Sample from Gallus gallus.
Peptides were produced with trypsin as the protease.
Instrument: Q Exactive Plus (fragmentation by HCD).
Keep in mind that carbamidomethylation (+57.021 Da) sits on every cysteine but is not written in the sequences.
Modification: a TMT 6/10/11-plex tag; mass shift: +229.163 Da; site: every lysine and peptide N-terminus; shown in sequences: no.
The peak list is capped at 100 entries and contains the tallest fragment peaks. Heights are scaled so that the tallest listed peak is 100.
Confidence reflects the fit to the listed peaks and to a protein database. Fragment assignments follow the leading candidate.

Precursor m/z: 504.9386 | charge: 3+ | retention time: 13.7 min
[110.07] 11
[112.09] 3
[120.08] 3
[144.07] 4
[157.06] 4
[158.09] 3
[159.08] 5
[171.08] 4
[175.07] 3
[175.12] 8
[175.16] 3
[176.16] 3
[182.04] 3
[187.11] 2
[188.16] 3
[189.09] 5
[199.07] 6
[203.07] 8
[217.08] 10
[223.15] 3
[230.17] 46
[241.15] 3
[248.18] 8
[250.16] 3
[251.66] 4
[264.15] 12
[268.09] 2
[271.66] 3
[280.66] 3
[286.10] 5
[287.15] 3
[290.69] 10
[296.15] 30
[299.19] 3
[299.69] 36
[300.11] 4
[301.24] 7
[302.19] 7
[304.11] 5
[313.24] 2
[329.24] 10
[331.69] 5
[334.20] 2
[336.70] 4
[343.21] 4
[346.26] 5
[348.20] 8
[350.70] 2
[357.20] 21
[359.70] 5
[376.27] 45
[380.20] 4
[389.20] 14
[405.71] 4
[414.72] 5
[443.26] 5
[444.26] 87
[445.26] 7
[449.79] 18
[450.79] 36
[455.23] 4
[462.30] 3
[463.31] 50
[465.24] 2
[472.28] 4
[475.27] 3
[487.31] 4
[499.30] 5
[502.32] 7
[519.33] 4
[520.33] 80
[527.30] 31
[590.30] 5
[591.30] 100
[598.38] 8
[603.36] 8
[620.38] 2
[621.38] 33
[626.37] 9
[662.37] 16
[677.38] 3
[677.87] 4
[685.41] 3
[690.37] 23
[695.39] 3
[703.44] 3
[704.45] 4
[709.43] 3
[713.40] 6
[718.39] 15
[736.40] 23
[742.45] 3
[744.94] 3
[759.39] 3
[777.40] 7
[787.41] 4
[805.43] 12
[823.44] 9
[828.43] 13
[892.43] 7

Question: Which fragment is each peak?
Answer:
159.08: internal-TG
175.07: internal-SD-CO
187.11: internal-VS
189.09: internal-DT-CO
199.07: internal-DT-H2O
203.07: internal-SD
217.08: internal-DT
223.15: y2-H2O++
230.17: intact tag
251.66: y3-H2O++
286.10: internal-SDT-H2O
301.24: a1
302.19: y4-H2O++
304.11: internal-SDT
329.24: b1
359.70: y5-H2O++
376.27: y1
444.26: b2
463.31: y2
502.32: y3-H2O
520.33: y3
527.30: b3-CH4SO
591.30: b3
603.36: y4-H2O
621.38: y4
626.37: b4-CH4SO
662.37: a4
690.37: b4
713.40: b5-CH4SO
718.39: y5-H2O
736.40: y5
759.39: b5-H2O
777.40: b5
805.43: y6-H2O
823.44: y6
828.43: b6-CH4SO
892.43: b6

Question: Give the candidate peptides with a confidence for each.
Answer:
  VDM[+15.9949]VSDTGSK, confident, 99%

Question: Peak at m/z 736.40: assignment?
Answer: mz=736.40; ion=y5; description=the last 5 residues (DTGSK), charge 1+

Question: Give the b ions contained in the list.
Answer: b1, b2, b3, b4, b5 and b6.

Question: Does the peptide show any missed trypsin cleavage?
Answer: None present.

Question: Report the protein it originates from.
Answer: Filamin B (FLNB, A0A1D5NYG3), residues 1187 to 1196.